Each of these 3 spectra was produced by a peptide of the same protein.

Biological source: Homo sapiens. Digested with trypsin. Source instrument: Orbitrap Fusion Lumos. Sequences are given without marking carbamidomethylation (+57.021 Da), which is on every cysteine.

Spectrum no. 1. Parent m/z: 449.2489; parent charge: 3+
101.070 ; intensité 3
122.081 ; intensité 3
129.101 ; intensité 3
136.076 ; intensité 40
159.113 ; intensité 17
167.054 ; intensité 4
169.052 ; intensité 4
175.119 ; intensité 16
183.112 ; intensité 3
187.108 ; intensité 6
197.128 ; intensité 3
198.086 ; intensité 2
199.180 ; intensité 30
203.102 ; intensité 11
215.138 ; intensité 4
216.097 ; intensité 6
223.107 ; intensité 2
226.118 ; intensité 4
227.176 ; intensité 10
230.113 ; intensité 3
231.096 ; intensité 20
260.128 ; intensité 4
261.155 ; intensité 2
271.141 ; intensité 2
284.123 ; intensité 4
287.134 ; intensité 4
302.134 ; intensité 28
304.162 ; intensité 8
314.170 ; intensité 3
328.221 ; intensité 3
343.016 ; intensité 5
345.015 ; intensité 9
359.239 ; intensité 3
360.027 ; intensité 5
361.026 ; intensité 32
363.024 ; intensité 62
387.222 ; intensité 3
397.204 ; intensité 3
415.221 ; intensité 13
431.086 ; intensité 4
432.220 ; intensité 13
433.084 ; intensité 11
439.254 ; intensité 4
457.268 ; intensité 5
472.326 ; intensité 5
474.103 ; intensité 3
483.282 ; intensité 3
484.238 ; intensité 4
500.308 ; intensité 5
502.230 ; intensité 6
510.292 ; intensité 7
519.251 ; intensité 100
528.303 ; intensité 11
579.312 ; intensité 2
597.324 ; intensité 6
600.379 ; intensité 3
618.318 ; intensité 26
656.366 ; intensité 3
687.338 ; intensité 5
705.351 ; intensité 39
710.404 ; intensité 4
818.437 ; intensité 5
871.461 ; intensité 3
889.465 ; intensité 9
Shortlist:
1) LITEALSVSQER: high
Fragment matches:
101.070 imm Q
159.113 internal SV-CO
175.119 y1+
187.108 internal SV
197.128 internal IT-H2O
198.086 internal SQ-H2O
199.180 a2+
203.102 internal TE-CO
215.138 internal IT
216.097 internal SQ
227.176 b2+
231.096 internal TE
260.128 y4++
284.123 internal TEA-H2O
287.134 y2-NH3+
302.134 internal TEA
304.162 y2+
314.170 internal EAL
328.221 b3+
387.222 internal LSVS
415.221 internal ITEA
432.220 y3+
439.254 b4-H2O+
457.268 b4+
500.308 a5+
502.230 y4-NH3+
510.292 b5-H2O+
519.251 y4+
528.303 b5+
618.318 y5+
687.338 y6-H2O+
705.351 y6+
710.404 b7-H2O+
818.437 y7+
871.461 y8-H2O+
889.465 y8+

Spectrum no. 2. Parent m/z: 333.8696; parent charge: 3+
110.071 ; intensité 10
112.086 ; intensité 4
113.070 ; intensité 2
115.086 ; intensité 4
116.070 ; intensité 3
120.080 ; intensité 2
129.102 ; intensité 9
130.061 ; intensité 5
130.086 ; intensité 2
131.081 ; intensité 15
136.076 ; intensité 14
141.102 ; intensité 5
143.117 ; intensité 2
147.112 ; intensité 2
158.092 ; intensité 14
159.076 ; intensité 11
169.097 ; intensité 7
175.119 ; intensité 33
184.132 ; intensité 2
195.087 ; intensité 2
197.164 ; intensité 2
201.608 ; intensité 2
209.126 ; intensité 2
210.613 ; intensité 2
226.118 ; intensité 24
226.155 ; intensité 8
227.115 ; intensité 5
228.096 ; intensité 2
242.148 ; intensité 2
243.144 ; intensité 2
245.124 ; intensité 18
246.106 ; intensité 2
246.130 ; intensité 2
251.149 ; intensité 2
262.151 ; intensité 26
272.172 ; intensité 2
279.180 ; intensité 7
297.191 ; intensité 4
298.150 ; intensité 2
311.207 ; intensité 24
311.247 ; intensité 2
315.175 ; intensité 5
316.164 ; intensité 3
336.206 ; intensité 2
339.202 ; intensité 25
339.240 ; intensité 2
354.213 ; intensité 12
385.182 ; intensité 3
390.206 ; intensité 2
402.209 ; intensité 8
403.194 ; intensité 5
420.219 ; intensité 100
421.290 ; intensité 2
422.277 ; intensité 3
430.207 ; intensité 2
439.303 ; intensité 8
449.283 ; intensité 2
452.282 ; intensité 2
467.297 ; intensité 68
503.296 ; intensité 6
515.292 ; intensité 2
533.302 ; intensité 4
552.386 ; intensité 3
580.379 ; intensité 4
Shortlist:
1) KPAGLISASR: high
Fragment matches:
112.086 imm R-NH3
131.081 internal SA-CO
158.092 y1-NH3+
159.076 internal SA
169.097 b4-NH3++
175.119 y1+
201.608 y4-H2O++
209.126 b2-NH3+
210.613 y4++
226.118 internal PAG
226.155 b2+
228.096 internal SAS-H2O
242.148 internal AGL
245.124 y2-NH3+
246.106 internal SAS
262.151 y2+
279.180 b3-H2O+
297.191 b3+
315.175 y3-H2O+
316.164 y3-NH3+
336.206 b4-H2O+
339.202 internal PAGL
354.213 b4+
402.209 y4-H2O+
403.194 y4-NH3+
420.219 y4+
439.303 a5+
449.283 b5-H2O+
467.297 b5+
515.292 y5-H2O+
533.302 y5+
552.386 a6+
580.379 b6+

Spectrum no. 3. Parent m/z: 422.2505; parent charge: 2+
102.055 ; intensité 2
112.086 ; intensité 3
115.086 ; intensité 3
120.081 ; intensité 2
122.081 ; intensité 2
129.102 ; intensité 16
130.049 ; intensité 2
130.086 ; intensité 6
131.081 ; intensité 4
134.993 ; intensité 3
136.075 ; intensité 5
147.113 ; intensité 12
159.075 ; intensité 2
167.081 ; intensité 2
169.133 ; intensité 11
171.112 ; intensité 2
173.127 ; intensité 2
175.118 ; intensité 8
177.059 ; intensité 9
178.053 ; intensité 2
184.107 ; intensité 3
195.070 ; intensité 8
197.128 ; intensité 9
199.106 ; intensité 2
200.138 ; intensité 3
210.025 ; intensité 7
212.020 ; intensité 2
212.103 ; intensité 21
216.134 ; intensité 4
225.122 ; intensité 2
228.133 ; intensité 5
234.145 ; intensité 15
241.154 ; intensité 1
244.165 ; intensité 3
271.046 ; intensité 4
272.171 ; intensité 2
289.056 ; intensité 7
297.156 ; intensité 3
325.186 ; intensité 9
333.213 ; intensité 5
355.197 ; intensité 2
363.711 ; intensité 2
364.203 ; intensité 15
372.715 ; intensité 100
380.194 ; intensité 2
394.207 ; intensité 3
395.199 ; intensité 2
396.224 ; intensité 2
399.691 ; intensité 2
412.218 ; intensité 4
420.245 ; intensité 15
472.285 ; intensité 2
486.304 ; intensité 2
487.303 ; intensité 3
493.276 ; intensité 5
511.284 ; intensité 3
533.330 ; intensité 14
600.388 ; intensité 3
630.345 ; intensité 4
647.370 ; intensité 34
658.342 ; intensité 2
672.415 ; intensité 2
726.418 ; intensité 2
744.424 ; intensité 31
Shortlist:
1) VPNLSVSK: high
Fragment matches:
129.102 y1-H2O+
130.086 y1-NH3+
147.113 y1+
169.133 a2+
184.107 internal PN-CO
197.128 b2+
200.138 internal NL-CO
212.103 internal PN
216.134 y2-H2O+
228.133 internal NL
234.145 y2+
325.186 internal PNL
333.213 y3+
363.711 y7-H2O++
364.203 y7-NH3++
372.715 y7++
412.218 internal PNLS
420.245 y4+
493.276 b5-H2O+
511.284 b5+
533.330 y5+
630.345 y6-NH3+
647.370 y6+
726.418 y7-H2O+
744.424 y7+

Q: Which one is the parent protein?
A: Histone H1t (H1-6, P22492).

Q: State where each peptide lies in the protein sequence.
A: KPAGLISASR (28-37), VPNLSVSK (39-46), LITEALSVSQER (47-58).

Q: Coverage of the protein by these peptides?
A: 30 of 207 residues (14%).